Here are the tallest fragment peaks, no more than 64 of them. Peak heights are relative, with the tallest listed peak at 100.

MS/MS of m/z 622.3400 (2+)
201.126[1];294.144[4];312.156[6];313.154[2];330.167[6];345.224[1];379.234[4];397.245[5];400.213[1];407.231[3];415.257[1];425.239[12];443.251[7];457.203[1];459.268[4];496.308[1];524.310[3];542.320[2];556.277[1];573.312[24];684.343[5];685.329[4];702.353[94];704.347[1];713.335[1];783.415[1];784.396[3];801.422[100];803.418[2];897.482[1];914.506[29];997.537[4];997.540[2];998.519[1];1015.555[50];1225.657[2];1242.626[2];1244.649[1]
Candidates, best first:
  EVTLVENNVAR	0.99
PTMs: none
Theoretical neutral mass: 1242.6568 Da
Explained intensity: 91%
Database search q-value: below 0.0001
Fragment matches: 201.126 -> a2; 312.156 -> b3-H2O; 330.167 -> b3; 345.224 -> y3; 415.257 -> a4; 425.239 -> b4-H2O; 443.251 -> b4; 457.203 -> int(VENN); 459.268 -> y4; 524.310 -> b5-H2O; 542.320 -> b5; 573.312 -> y5; 684.343 -> y6-H2O; 685.329 -> y6-NH3; 702.353 -> y6; 783.415 -> y7-H2O; 784.396 -> y7-NH3; 801.422 -> y7; 897.482 -> y8-NH3; 914.506 -> y8; 997.540 -> y9-H2O; 998.519 -> b9; 1015.555 -> y9

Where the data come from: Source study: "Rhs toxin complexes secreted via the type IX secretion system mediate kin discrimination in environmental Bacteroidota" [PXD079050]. The sample comes from Chryseobacterium nematophagum. Peptides were generated by digestion with trypsin. Acquisition was done on timsTOF HT.